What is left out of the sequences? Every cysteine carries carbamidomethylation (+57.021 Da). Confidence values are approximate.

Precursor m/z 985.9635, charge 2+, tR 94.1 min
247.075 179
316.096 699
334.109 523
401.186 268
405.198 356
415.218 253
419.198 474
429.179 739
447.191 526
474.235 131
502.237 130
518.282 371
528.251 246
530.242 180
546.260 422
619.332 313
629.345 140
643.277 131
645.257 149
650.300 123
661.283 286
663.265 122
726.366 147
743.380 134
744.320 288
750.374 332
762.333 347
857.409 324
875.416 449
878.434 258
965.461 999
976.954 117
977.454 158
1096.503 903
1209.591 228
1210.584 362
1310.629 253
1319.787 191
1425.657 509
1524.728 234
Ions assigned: 965.46 is y8; 1096.50 is y9; 429.18 is b4-H2O; 316.10 is b3-H2O; 447.19 is b4; 334.11 is b3; 1425.66 is y12; 419.20 is a4; 875.42 is b8; 546.26 is b5; 518.28 is y4; 405.20 is y3; 762.33 is b7; 750.37 is y6; 857.41 is b8-H2O; 619.33 is y5; 744.32 is b7-H2O; 661.28 is b6; 878.43 is y7; 1310.63 is y11; 415.22 is int(N[Deamidated]SIV); 528.25 is b5-H2O; 1524.73 is y13; 1209.59 is y10; 247.08 is b2; 977.45 is precursor-NH3^2+; 474.24 is y8-H2O^2+; 643.28 is b6-H2O; 976.95 is precursor-H2O^2+
Sequence: MN[Deamidated]SIVDTLMSQMTIEEK
Probability correct: 90%
Mods: deamidation on N2
Formula: C81H139N19O31S3
Theoretical neutral mass: 1969.9047 Da
Bonds covered: 13 of 16
Neutral mass: 1969.912 Da
Order not fixed by the main ion series: M1-N2, E15-K17

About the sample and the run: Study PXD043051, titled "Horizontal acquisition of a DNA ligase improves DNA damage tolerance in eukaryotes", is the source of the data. organism=Adineta vaga. The sample: material: whole animal soluble protein extract. The digest was prepared with trypsin. The mass spectrometer was timsTOF Pro.